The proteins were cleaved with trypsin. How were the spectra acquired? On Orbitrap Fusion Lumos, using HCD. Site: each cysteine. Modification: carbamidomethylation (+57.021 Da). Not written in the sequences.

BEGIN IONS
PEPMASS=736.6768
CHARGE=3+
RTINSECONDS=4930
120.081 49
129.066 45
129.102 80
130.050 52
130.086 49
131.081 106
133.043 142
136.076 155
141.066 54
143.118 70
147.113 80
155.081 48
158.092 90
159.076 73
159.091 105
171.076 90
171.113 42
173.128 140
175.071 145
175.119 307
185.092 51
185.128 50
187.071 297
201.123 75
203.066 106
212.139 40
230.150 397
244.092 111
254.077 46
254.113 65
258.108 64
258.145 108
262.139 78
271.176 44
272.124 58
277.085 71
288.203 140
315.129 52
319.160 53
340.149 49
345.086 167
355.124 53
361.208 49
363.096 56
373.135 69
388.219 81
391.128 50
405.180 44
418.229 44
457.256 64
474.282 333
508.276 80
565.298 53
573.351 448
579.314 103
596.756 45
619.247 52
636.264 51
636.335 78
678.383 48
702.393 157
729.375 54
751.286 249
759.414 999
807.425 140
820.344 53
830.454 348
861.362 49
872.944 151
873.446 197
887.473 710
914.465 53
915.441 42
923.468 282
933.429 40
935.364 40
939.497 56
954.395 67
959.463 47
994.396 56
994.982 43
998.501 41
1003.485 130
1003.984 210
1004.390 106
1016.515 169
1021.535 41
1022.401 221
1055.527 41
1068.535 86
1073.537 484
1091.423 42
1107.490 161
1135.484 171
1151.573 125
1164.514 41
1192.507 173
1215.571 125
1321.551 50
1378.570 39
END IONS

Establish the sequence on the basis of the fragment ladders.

The precursor at m/z 736.6768, charge 3+, has a neutral mass of 2207.009 Da.

Stepping through the y ions from the C-terminus, beginning from water plus a proton (19.018):
y1 175.119: +156.101 = R
y2 288.203: +113.084 = L/I
y3 474.282: +186.079 = W
y4 573.351: +99.069 = V
y5 702.393: +129.042 = E
y6 759.414: +57.021 = G
y7 830.454: +71.040 = A
y8 887.473: +57.019 = G
y9 1016.515: +129.042 = a gap consistent with E
y10 1073.537: +57.022 = G
Interval from the last y ion to the full peptide (MH+): 1134.48 = unidentified residues

b ladder, starting at 1.007 for a proton, read from the N-terminus:
b2 203.066: +202.059 = a gap that may be A + M, or D + S (this step gives no order)
b3 363.096: +160.030 = C(+57.02)
b? 751.286: +388.190 = unidentified residues
b? 935.364: +184.078 = a gap that may be P + S (this step gives no order)
b? 1022.401: +87.037 = S
b? 1135.484: +113.083 = L/I
b? 1192.507: +57.023 = G
b? 1321.551: +129.044 = a gap consistent with E
b? 1378.570: +57.019 = G

Together the steps give <gap 202.059>C<gap 388.190><gap 184.078>SLG<gap 129.044>GAGEVWLR, with each open stretch written as its mass. Read L as L or I.

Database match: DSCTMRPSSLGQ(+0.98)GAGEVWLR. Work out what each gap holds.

202.059 Da is DS, whose residues add up to 202.059.
388.190 Da is TMR, whose residues add up to 388.189.
184.078 Da is PS, whose residues add up to 184.085.
129.044 Da is Q(+0.98), whose residues add up to 129.043.
Calculated mass 2207.010 Da; observed 2207.009 Da.

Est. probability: 0.99
Annotated peaks: 175.12 y1; 288.20 y2; 474.28 y3; 573.35 y4; 702.39 y5; 759.41 y6; 830.45 y7; 887.47 y8; 1016.52 y9; 1073.54 y10; 729.38 y14^2+; 807.43 y15^2+; 872.94 y16^2+; 923.47 y17^2+; 1003.49 y18^2+; 203.07 b2; 363.10 b3; 751.29 b6; 935.36 b8; 1022.40 b9; 1135.48 b10; 1192.51 b11; 596.76 b11^2+; 1321.55 b12; 1378.57 b13; 158.09 y1-NH3; 271.18 y2-NH3; 457.26 y3-NH3; 998.50 y9-H2O; 1055.53 y10-H2O; 914.47 y17-H2O^2+; 345.09 b3-H2O; 1004.39 b9-H2O; 175.07 a2; 1107.49 a10; 1164.51 a11; 129.07 int(GA); 143.12 int(LG-CO); 159.08 int(GQ(+0.98)-CO); 171.11 int(LG); 173.13 int(SL-CO); 185.09 int(PS); 187.07 int(GQ(+0.98)); 201.12 int(SL); 244.09 int(GQ(+0.98)G); 254.11 int(PSS-H2O); 258.11 int(Q(+0.98)GA); 258.15 int(SLG); 272.12 int(PSS); 315.13 int(GQ(+0.98)GA); 133.04 immonium C(cam); 159.09 immonium W; 873.45 y16^2+ isotope; 1003.98 y18^2+ isotope